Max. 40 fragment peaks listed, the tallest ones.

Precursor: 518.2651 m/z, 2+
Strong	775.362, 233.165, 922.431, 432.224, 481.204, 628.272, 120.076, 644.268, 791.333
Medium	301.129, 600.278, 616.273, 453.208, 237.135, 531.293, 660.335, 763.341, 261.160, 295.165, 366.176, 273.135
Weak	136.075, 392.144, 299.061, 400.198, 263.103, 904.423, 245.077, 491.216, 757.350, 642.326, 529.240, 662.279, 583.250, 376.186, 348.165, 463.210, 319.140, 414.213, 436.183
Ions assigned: 295.165: y2, 432.224: y3, 531.293: y4, 660.335: y5, 775.362: y6, 922.431: y7, 261.160: b2, 376.186: b3, 904.423: b7, 414.213: y3-H2O, 642.326: y5-H2O, 757.350: y6-H2O, 233.165: a2, 237.135: VH internal, 245.077: DE internal, 263.103: FD internal, 273.135: HY-CO internal, 301.129: HY internal, 348.165: EVH-H2O internal, 366.176: EVH internal, 392.144: FDE internal, 400.198: VHY internal, 481.204: DEVH internal, 491.216: FDEV internal, 529.240: EVHY internal, 136.075: imm. Y
Plausible peptides:
#1 IFDEVHYI (75%)
#2 IFDEVHYL (25%)
Observed mass: 1034.516 Da

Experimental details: Organism: Homo sapiens. Digestion: none; peptides measured without protease treatment. The instrument was Q Exactive.